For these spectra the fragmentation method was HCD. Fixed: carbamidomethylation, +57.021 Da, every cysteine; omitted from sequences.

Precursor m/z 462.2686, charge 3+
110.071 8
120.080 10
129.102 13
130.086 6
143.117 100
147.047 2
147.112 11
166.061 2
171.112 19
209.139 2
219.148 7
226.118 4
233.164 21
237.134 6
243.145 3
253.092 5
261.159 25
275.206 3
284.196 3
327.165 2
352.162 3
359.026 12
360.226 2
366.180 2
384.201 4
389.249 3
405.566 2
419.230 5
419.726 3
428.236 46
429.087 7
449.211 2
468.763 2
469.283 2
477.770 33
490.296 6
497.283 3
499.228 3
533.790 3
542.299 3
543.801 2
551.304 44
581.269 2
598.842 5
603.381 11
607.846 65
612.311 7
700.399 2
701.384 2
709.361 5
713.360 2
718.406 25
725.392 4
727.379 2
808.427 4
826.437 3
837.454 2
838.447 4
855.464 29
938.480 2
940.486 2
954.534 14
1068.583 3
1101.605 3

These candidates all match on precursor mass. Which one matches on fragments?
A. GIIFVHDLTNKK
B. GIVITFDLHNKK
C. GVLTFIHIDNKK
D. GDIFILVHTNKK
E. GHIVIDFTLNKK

Answer: A
Matches among the b and y ions: 15 for A, 5 for B, 3 for C, 4 for D and 4 for E.

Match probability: 99%
Peak identities: immonium H (110.071), immonium F (120.080), y1-H2O (129.102), y1-NH3 (130.086), a2 (143.117), y1 (147.112), b2 (171.112), int VH-CO (209.139), int IF-CO (233.164), int VH (237.134), int NK (243.145), int HD (253.092), int IF (261.159), y2 (275.206), b3 (284.196), int VHD (352.162), int IFV (360.226), int FVH (384.201), y3 (389.249), y10^3 (405.566), y7-H2O^2 (419.230), y7-NH3^2 (419.726), y7^2 (428.236), y8-H2O^2 (468.763), y8^2 (477.770), y4 (490.296), int IFVH (497.283), int FVHD (499.228), y9-H2O^2 (542.299), y9^2 (551.304), y10-H2O^2 (598.842), y5 (603.381), y10^2 (607.846), y6-H2O (700.399), y6-NH3 (701.384), y6 (718.406), y7-H2O (837.454), y7 (855.464), y8 (954.534), y9 (1101.605)